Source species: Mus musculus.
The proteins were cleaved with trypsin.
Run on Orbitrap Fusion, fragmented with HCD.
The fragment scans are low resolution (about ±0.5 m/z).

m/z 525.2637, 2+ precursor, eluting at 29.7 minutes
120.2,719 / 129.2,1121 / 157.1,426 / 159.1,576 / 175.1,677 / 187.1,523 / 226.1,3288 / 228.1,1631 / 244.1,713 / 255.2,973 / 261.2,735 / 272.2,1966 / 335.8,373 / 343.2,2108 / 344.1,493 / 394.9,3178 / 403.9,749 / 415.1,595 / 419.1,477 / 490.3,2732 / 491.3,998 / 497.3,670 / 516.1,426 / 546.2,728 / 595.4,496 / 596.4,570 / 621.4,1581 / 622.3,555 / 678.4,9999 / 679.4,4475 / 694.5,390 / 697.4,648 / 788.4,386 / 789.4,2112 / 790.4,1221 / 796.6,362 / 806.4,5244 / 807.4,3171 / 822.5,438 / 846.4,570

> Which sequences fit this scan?
* GSVQGMFAPR	confident, 99%

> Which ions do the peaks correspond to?
| m/z | ion |
|---|---|
| 120.2 | imm(F) |
| 157.1 | y1-H2O |
| 175.1 | y1 |
| 226.1 | b3-H2O |
| 244.1 | b3 |
| 255.2 | y2-NH3 |
| 272.2 | y2 |
| 343.2 | y3 |
| 403.9 | y7²⁺ |
| 490.3 | y4 |
| 491.3 | y4+i |
| 621.4 | y5 |
| 622.3 | y5+i |
| 678.4 | y6 |
| 679.4 | y6+i |
| 788.4 | y7-H2O |
| 789.4 | y7-NH3 |
| 790.4 | y7-NH3+i |
| 806.4 | y7 |
| 807.4 | y7+i |

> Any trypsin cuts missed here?
No missed cleavages.

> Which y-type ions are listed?
y1, y2, y3, y4, y5, y6 and y7.

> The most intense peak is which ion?
m/z 678.4 is y6: the last 6 residues (GMFAPR), charge 1+.